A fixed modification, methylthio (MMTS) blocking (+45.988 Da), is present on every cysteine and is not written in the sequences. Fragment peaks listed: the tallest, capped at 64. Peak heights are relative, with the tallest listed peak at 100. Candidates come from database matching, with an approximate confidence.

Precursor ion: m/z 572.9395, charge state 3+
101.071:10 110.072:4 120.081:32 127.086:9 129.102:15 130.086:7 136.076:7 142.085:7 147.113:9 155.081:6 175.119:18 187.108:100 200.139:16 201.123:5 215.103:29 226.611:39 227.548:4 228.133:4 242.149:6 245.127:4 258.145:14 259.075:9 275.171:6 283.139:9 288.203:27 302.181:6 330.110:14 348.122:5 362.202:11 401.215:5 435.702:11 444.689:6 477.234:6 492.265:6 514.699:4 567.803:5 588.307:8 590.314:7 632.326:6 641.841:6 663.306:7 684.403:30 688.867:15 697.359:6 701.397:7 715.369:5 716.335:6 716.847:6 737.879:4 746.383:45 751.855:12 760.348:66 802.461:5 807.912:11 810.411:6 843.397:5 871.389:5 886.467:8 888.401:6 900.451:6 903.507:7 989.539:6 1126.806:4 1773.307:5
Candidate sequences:
  DVACGANHTLVLDSQK (confidence 99%)
Intensity explained: 32%
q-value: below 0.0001
From protein: Protein RCC2 (RCC2, Q9P258)
Species: Homo sapiens
Measured neutral mass: 1715.797 Da
Matched peaks:
101.071 10 imm. Q
110.072 4 imm. H
120.081 32 unknown
127.086 9 unknown
129.102 15 y1-H2O
130.086 7 y1-NH3
136.076 7 unknown
142.085 7 unknown
147.113 9 y1
155.081 6 unknown
175.119 18 unknown
187.108 100 a2
200.139 16 unknown
201.123 5 unknown
215.103 29 b2
226.611 39 unknown
227.548 4 unknown
228.133 4 unknown
242.149 6 unknown
245.127 4 unknown
258.145 14 a3
259.075 9 unknown
275.171 6 y2
283.139 9 unknown
288.203 27 unknown
302.181 6 unknown
330.110 14 unknown
348.122 5 unknown
362.202 11 y3
401.215 5 unknown
435.702 11 unknown
444.689 6 unknown
477.234 6 y4
492.265 6 unknown
514.699 4 unknown
567.803 5 unknown
588.307 8 unknown
590.314 7 y5
632.326 6 unknown
641.841 6 y12(2+)
663.306 7 unknown
684.403 30 unknown
688.867 15 unknown
697.359 6 unknown
701.397 7 unknown
715.369 5 unknown
716.335 6 y13(2+)
716.847 6 unknown
737.879 4 unknown
746.383 45 unknown
751.855 12 y14(2+)
760.348 66 unknown
802.461 5 y7
807.912 11 unknown
810.411 6 unknown
843.397 5 unknown
871.389 5 unknown
886.467 8 unknown
888.401 6 unknown
900.451 6 unknown
903.507 7 y8
989.539 6 unknown
1126.806 4 unknown
1773.307 5 unknown

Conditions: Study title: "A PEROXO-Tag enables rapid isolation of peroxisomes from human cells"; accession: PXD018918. The origin of the sample is Homo sapiens. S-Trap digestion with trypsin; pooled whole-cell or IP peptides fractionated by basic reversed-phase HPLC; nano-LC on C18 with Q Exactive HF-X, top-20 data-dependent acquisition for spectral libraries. Experimental condition: strain: HEK293T; material: whole-cell lysate; extract: none (whole-cell digest); pool: Control-PEROXO and HA-PEROXO cells combined, high pH fractionated. Proteins were digested with trypsin. The peptides were measured on Q Exactive HF-X.